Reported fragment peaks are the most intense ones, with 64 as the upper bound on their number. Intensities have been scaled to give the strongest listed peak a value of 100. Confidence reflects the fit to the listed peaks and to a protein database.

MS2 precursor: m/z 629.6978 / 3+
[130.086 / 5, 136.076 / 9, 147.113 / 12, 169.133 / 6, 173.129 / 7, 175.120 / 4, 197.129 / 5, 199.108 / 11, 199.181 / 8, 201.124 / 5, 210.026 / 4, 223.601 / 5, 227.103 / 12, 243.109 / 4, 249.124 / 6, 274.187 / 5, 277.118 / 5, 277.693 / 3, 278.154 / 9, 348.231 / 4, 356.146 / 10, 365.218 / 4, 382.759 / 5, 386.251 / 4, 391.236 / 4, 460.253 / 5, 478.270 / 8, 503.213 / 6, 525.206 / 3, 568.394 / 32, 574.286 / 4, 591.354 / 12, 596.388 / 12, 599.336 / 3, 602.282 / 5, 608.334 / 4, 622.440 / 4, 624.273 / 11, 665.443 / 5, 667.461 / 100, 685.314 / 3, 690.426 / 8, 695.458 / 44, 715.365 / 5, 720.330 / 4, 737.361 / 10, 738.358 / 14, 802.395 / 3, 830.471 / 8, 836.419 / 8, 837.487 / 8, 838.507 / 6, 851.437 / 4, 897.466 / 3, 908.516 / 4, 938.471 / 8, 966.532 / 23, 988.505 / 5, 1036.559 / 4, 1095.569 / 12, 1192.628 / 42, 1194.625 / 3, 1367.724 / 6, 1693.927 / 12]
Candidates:
* TRKPIVPEEFVLSIMK (prob. 99%)
Intensity explained: 61%
Cleavages seen: 12 of 15
Protein match: tRNA acetyltransferase TAN1 (TAN1, P53072)
Residues: 128-143
Neutral mass: 1886.072 Da
Residues whose order the peaks leave open: T1-K3, P4-I5
Identified fragments: 147.113 (y1+) | 278.154 (y2+) | 391.236 (y3+) | 478.270 (y4+) | 591.354 (y5+) | 690.426 (y6+) | 837.487 (y7+) | 966.532 (y8+) | 1095.569 (y9+) | 1192.628 (y10+) | 386.251 (b3+) | 596.388 (b5+) | 695.458 (b6+) | 348.231 (b6++) | 599.336 (b10++) | 130.086 (y1-NH3+) | 460.253 (y4-H2O+) | 568.394 (a5+) | 667.461 (a6+) | 356.146 (internal PEE) | 503.213 (internal PEEF) | 602.282 (internal PEEFV) | 715.365 (internal PEEFVL)

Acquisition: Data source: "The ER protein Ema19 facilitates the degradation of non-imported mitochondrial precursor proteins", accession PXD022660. Species in the dataset: Chlamydomonas reinhardtii and Saccharomyces cerevisiae. Peptides were generated by digestion with trypsin. Tandem mass spectra were obtained on Q Exactive HF. Note that fragments of known charge are reported as if singly charged.